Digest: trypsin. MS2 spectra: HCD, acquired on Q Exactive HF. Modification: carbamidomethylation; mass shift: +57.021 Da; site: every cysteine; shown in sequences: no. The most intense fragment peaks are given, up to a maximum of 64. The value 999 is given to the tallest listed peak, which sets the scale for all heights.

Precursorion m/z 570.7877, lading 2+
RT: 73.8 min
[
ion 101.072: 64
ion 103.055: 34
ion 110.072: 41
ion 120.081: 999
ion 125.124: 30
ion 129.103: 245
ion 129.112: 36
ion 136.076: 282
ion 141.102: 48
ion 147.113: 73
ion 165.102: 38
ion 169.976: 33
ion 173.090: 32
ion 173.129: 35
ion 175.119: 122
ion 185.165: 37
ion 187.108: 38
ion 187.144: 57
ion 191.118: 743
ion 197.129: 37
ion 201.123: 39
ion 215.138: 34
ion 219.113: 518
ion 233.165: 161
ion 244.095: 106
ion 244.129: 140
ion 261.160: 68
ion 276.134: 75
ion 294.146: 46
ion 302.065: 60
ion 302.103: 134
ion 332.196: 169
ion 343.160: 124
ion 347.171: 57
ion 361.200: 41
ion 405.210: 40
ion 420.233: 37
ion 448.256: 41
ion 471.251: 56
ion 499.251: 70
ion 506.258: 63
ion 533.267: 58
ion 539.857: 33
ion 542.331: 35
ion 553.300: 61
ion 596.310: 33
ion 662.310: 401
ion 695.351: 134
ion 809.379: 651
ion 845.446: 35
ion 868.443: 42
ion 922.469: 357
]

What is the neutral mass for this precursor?
The calculation (m/z − 1.00728) × 2 returns 1139.561 Da.

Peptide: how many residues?
9 residues long.

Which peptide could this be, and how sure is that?
AFLFEQTER (confident)

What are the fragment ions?
101.07 [Imm-Q] | 120.08 [Imm-F] | 129.11 [Imm-R] | 175.12 [y1] | 191.12 [a2] | 219.11 [b2] | 233.17 [int(FL-CO)] | 261.16 [int(FL)] | 332.20 [b3] | 405.21 [y3] | 533.27 [y4] | 662.31 [y5] | 809.38 [y6] | 922.47 [y7]

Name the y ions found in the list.
y1, y3, y4, y5, y6 and y7.

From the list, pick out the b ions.
b2 and b3.

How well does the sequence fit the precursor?
The calculated m/z equals 570.7878; accordingly, the error equals -0.2 ppm.

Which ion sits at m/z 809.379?
Assignment for m/z 809.379: y6, i.e. the last 6 residues (FEQTER), charge 1+.